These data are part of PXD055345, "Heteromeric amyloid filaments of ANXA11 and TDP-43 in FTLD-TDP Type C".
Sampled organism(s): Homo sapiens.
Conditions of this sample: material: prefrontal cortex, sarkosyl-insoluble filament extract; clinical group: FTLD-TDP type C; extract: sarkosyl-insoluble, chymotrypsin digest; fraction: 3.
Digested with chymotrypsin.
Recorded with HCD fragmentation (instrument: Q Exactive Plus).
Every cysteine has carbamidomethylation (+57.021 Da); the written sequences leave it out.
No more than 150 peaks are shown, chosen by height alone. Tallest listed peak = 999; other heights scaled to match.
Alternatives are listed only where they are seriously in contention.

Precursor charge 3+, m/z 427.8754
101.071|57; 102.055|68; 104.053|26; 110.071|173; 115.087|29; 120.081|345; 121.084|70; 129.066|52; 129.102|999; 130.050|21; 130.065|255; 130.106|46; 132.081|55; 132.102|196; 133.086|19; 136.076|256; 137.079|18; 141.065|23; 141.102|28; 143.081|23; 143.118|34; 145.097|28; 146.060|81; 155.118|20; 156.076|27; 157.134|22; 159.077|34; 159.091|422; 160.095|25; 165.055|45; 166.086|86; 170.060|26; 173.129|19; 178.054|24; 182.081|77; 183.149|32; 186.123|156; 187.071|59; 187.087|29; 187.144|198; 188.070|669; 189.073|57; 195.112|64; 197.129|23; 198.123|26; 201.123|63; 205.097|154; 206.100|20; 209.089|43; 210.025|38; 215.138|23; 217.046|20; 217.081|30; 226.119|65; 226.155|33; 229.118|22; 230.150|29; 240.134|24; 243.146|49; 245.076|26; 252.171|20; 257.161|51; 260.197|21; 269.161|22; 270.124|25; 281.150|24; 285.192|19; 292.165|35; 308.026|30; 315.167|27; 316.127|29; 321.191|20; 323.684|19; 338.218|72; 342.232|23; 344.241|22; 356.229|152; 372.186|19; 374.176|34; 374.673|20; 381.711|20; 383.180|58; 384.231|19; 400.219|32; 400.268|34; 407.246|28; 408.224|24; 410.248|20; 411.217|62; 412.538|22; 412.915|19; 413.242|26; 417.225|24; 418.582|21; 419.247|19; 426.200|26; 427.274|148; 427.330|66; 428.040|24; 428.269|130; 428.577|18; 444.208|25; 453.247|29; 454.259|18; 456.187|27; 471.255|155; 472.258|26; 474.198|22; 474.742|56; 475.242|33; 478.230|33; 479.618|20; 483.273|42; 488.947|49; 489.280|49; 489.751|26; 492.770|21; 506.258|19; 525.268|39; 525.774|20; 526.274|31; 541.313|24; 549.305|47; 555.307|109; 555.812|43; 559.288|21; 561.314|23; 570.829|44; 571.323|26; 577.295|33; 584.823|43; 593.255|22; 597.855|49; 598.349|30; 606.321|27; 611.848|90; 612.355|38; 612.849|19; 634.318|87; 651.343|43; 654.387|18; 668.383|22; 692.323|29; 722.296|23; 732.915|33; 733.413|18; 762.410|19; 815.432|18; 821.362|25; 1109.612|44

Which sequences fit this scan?
#1 AGKVDYKADEW | 99%

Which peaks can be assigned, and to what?
mz,ion
205.097,y1
129.066,b2
257.161,b3
356.229,b4
471.255,b5
634.318,b6
762.410,b7
381.711,b7^2
417.225,b8^2
474.742,b9^2
187.087,y1-H2O
316.127,y2-H2O
240.134,b3-NH3
120.081,b3-H2O^2
338.218,b4-H2O
453.247,b5-H2O
815.432,b8-H2O
408.224,b8-H2O^2
101.071,a2
606.321,a6
285.192,internal-GKV
315.167,internal-KAD
400.219,internal-GKVD
444.208,internal-KADE
478.230,internal-DYKA
506.258,internal-KVDY
102.055,immonium E
136.076,immonium Y
159.091,immonium W
137.079,immonium Y M+1
160.095,immonium W M+1
206.100,y1 M+1
472.258,b5 M+1
475.242,b9^2 M+1

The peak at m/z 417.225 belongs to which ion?
The signal at m/z 417.225 is annotated b8^2: the first 8 residues (AGKVDYKA), charge 2+.

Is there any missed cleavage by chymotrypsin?
1 in total, after Y6.